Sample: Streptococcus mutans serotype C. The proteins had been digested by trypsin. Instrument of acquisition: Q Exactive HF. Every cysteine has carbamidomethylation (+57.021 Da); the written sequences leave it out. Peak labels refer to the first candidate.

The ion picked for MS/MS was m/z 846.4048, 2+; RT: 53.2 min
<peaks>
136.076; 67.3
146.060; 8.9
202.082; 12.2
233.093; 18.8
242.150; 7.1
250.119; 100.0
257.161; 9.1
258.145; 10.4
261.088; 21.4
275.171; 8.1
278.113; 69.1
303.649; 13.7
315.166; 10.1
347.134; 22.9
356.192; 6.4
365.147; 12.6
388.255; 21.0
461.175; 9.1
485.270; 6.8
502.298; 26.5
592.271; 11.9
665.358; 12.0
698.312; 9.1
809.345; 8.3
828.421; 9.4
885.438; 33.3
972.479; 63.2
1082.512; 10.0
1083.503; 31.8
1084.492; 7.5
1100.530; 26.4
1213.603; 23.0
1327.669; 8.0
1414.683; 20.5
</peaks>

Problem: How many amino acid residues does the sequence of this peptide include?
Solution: Peptide length = 14 residues.

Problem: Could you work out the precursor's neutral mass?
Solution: Neutral mass: 1690.795 Da; formula: (m/z − 1.00728) × 2.

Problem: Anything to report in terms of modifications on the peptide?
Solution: None.

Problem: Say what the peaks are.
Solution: 275.171 -> y2 +QK; 388.255 -> y3 +L; 502.298 -> y4 +N; 665.358 -> y5 +Y; 828.421 -> y6 +Y; 885.438 -> y7 +G; 972.479 -> y8 +S; 1100.530 -> y9 +Q; 1213.603 -> y10 +L; 1327.669 -> y11 +N; 1414.683 -> y12 +S; 278.113 -> b2 +NY; 365.147 -> b3 +S; 592.271 -> b5 +NL; 257.161 -> y2-H2O; 258.145 -> y2-NH3; 485.270 -> y4-NH3; 1082.512 -> y9-H2O; 1083.503 -> y9-NH3; 261.088 -> b2-NH3; 347.134 -> b3-H2O; 461.175 -> b4-H2O; 250.119 -> a2; 202.082 -> internal SN; 242.150 -> internal LQ; 315.166 -> internal SNL; 356.192 -> internal NLQ; 136.076 -> Y immonium

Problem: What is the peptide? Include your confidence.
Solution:
1) NYSNLQSGYYNLQK, probability 0.99

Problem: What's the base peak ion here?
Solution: m/z 250.119: a2, the first 2 residues (NY), charge 1+, minus CO.

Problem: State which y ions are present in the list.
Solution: y2, y3, y4, y5, y6, y7, y8, y9, y10, y11 and y12.